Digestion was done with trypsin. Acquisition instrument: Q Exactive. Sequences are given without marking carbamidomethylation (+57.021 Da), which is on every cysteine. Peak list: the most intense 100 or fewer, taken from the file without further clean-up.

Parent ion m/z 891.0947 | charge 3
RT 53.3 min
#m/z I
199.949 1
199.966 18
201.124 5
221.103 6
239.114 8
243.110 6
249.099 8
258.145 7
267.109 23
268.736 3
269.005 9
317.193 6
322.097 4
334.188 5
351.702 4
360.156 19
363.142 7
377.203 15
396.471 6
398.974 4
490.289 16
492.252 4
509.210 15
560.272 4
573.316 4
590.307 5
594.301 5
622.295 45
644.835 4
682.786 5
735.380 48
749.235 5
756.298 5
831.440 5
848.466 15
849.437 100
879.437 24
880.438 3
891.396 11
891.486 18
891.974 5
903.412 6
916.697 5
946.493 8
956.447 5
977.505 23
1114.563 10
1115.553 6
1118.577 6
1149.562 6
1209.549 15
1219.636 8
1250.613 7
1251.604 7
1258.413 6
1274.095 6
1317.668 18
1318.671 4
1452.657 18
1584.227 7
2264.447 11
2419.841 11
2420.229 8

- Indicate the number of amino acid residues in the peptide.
  The peptide has 22 residues.

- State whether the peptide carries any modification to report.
  Negative.

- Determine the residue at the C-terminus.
  Lysine (K)

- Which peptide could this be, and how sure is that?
  HENQLLLENKNEMNDPFDLTEK
Match probability: 99%

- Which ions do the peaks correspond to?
  a(2) at 239.114 | int(NQ) at 243.110 | b(2)-H2O at 249.099 | y(2)-H2O at 258.145 | b(2) at 267.109 | int(DPF) at 360.156 | b(3)-H2O at 363.142 | y(3) at 377.203 | y(4) at 490.289 | b(4) at 509.210 | a(5) at 594.301 | b(5) at 622.295 | b(6) at 735.380 | b(7)-NH3 at 831.440 | b(7) at 848.466 | y(7) at 849.437 | b(15)-NH3++ at 903.412 | b(8) at 977.505 | y(10) at 1209.549 | b(10) at 1219.636

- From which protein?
  histidine kinase (FUT82_06900, A0AAE6IT73, Treponema phagedenis), residues 381 to 402; it is shared, with other genes numbering 1.

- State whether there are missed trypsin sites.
  Missed cleavages: 1; C-terminal to K10.